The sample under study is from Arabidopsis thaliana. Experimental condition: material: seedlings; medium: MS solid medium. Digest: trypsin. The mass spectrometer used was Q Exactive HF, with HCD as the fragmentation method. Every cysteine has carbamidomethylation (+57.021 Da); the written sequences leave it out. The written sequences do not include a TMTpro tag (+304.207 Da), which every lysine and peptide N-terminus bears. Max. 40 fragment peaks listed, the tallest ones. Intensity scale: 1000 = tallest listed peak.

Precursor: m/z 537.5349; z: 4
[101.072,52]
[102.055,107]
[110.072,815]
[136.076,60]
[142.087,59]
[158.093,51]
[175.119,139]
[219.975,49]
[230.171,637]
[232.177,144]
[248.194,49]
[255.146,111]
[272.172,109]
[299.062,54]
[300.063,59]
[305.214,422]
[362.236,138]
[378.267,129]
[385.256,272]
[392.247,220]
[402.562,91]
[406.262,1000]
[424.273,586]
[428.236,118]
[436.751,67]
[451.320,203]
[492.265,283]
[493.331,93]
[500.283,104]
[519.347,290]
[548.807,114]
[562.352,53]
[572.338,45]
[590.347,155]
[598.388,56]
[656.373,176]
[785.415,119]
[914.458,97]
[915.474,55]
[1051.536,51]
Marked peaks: 175.119 y1 +R; 272.172 y2 +P; 385.256 y3 +L; 500.283 y4 +D; 656.373 y6 +GV; 785.415 y7 +E; 914.458 y8 +E; 392.247 b1 +S; 590.347 b3 +PT; 428.236 b5++ +HQ; 492.265 b6++ +Q; 548.807 b7++ +L; 158.093 y1-NH3; 255.146 y2-NH3; 572.338 b3-H2O; 562.352 a3; 101.072 imm(Q); 102.055 imm(E); 110.072 imm(H); 305.214 whole tag
Leading candidate: SPTHQQLHEEGVDLPR
Reliability: high
Modifications: only the fixed ones
Mass error: +0.6 ppm
Share of listed intensity explained: 48%
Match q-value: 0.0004